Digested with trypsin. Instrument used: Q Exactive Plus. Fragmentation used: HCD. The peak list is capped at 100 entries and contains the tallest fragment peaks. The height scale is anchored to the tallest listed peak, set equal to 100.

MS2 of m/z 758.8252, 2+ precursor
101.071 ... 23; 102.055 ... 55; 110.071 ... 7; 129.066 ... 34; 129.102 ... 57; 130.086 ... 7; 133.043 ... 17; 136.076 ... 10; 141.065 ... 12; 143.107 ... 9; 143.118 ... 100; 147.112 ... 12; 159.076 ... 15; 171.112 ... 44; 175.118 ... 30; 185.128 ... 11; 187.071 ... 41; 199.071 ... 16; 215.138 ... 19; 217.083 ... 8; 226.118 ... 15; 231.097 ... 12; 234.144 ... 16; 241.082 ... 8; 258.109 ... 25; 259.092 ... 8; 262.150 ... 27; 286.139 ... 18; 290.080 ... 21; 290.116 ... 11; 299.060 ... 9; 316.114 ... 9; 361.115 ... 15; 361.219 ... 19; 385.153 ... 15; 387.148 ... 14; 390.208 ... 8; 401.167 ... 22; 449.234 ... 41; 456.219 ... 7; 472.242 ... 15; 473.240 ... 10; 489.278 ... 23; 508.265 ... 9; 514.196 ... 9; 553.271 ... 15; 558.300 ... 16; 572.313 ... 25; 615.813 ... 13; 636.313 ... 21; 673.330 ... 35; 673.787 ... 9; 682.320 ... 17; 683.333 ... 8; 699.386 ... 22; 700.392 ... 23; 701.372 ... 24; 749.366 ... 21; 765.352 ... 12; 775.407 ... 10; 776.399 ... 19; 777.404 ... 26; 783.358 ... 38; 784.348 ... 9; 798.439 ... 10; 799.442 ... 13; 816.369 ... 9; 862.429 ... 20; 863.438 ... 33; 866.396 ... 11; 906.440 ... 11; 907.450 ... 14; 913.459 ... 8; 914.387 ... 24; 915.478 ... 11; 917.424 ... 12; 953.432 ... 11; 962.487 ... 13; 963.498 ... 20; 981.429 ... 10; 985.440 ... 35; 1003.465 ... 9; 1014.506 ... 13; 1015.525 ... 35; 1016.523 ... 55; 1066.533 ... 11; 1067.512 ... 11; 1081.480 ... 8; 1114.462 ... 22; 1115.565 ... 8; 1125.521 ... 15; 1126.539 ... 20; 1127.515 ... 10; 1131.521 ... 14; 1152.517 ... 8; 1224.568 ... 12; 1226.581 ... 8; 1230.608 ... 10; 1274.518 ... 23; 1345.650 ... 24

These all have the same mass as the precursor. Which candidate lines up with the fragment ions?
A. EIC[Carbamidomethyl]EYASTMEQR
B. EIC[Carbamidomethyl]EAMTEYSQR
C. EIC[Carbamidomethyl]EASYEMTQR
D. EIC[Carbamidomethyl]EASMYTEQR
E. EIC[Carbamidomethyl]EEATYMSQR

B, EIC[Carbamidomethyl]EAMTEYSQR. Matched b and y ions: 4 for A, 9 for B, 5 for C, 5 for D and 5 for E.

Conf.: almost certain, 99%
Matched peaks: {"a_1": 102.055, "y_6": 783.358, "y_8": 985.440, "y_1": 175.118, "y_7": 914.387, "y_10": 1274.518, "Imm-Q": 101.071, "y_9": 1114.462, "a_2": 215.138, "Imm-C(cam)": 133.043, "y_5": 682.320, "b_3-H2O": 385.153, "y_4": 553.271, "y_6-H2O": 765.352, "Imm-Y": 136.076, "b_4-H2O": 514.196, "y_3": 390.208}